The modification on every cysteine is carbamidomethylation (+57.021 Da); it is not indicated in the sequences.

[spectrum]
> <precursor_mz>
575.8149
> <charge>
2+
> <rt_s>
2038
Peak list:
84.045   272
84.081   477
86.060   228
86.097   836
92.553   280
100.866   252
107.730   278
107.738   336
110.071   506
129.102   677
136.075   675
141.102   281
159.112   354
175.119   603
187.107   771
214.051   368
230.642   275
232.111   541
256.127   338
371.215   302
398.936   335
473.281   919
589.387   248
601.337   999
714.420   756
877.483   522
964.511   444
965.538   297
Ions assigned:
y1 +R 175.119
y5 473.281
y6 +Q 601.337
y7 +L 714.420
y8 +Y 877.483
y9 +S 964.511
b2 +VS 187.107
b3-H2O 256.127
a2 159.112
Imm-Q-NH3 84.045
Imm-L/I 86.097
Imm-Y 136.075
Proposed sequence: VSSYLQGVAAR, very high, 99%
PTMs: none | Formula: C50H83N15O16 | Calculated mass: 1149.6142 Da | Precursor mass error: +0.9 ppm | Explained intensity: 57% | Bonds covered: 6 of 10 | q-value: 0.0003 | From protein: NADH-ubiquinone oxidoreductase 21kDa subunit N-terminal domain-containing protein (ASPBRDRAFT_35915, A0A1L9UYK6) | Position in protein: 130-140 | Protein's organism: Aspergillus brasiliensis | Order not fixed by the main ion series: V1-S2, G7-A10

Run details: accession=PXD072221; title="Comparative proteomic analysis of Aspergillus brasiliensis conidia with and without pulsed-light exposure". Organism of origin: Aspergillus brasiliensis CBS 101740. Experimental condition: strain: CBS 101740; material: conidia; treatment: untreated control; dose: 0 J/cm2. Digestion: trypsin. Instrument: Q Exactive HF.